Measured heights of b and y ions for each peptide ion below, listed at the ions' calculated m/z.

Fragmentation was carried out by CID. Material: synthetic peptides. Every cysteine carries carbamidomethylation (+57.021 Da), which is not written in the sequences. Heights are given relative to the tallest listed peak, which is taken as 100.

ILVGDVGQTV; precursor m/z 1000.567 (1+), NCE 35
326.244 5 b3
347.193 1 y3
383.265 3 b4
404.214 1 y4
498.292 26 b5
503.282 14 y5
597.361 59 b6
618.309 4 y6
654.382 20 b7
675.331 30 y7
774.399 56 y8
782.441 89 b8
883.488 100 b9
887.483 3 y9

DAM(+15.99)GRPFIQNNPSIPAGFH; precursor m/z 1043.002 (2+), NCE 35
360.167 5 y3
391.128 5 b4
527.259 2 y10++
528.257 100 y5
547.229 4 b5
641.341 5 y6
722.836 2 b13++
728.373 5 y7
769.891 4 y14++
779.378 4 b14++
791.350 4 b7
825.425 23 y8
827.904 4 b15++
847.942 4 y15++
876.452 5 y16++
891.933 5 b17++
904.435 9 b8
939.468 5 y9
949.970 5 y17++
965.467 16 b18++
985.489 41 y18++
1032.493 4 b9
1146.536 5 b10
1181.570 4 y11
1260.579 18 b11
1357.632 4 b12
1444.664 5 b13
1538.775 7 y14
1557.748 88 b14
1725.838 4 b16
1929.928 7 b18

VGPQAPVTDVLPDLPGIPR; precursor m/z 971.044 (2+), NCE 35
272.172 2 y2
382.208 2 b4
442.277 2 y4
453.246 15 b5
539.330 46 y5
550.298 3 b6
649.367 7 b7
652.414 38 y6
696.398 2 y13++
744.925 3 y14++
750.414 5 b8
767.441 4 y7
780.443 3 y15++
844.473 2 y16++
864.494 100 y8
865.441 27 b9
892.999 42 y17++
921.510 11 y18++
977.578 14 y9
1076.646 13 y10
1077.594 59 b11
1174.647 2 b12
1191.673 11 y11
1289.674 20 b13
1292.721 15 y12
1391.789 3 y13
1402.758 38 b14
1488.842 98 y14
1559.879 11 y15
1669.916 21 b17
1766.969 1 b18

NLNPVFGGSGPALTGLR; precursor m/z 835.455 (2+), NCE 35
342.177 12 b3
345.224 11 y3
439.230 3 b4
446.272 27 y4
493.275 1 y11++
538.298 11 b5
559.356 10 y5
566.809 2 y12++
616.343 3 y13++
630.393 2 y6
664.870 96 y14++
685.367 31 b6
721.891 89 y15++
727.446 27 y7
742.388 13 b7
778.433 5 y16++
784.468 53 y8
799.410 9 b8
871.500 20 y9
886.442 18 b9
928.521 29 y10
943.463 8 b10
985.543 100 y11
1111.553 3 b12
1132.611 64 y12
1224.637 13 b13
1231.679 6 y13
1325.685 7 b14
1328.732 100 y14
1442.775 6 y15
1495.790 4 b16

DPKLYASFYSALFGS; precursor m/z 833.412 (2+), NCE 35
310.140 6 y3
341.182 2 b3
423.224 4 y4
454.266 4 b4
494.261 2 y5
581.293 9 y6
617.329 14 b5
622.303 4 b11++
678.845 36 b12++
688.366 27 b6
727.372 2 y13++
744.356 17 y7
752.380 100 b13++
775.398 24 b7
780.890 27 b14++
891.425 8 y8
922.467 20 b8
978.457 12 y9
1049.494 11 y10
1085.530 22 b9
1172.562 8 b10
1212.557 5 y11
1243.599 17 b11
1325.641 2 y12
1356.683 35 b12
1503.752 2 b13

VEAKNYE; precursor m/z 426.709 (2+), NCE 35
148.060 5 y1
229.118 44 b2
300.155 3 b3
311.124 2 y2
353.182 2 b6++
377.174 1 y6++
542.293 2 b5
553.262 5 y4
624.299 100 y5
705.357 10 b6
753.341 12 y6

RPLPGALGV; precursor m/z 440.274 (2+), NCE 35
175.108 37 y2
254.161 22 b2
288.192 17 y3
296.682 2 b6++
353.224 16 b7++
359.229 2 y4
367.245 29 b3
381.735 79 b8++
513.303 25 y6
521.319 2 b5
592.357 38 b6
626.387 22 y7
705.441 100 b7
762.462 37 b8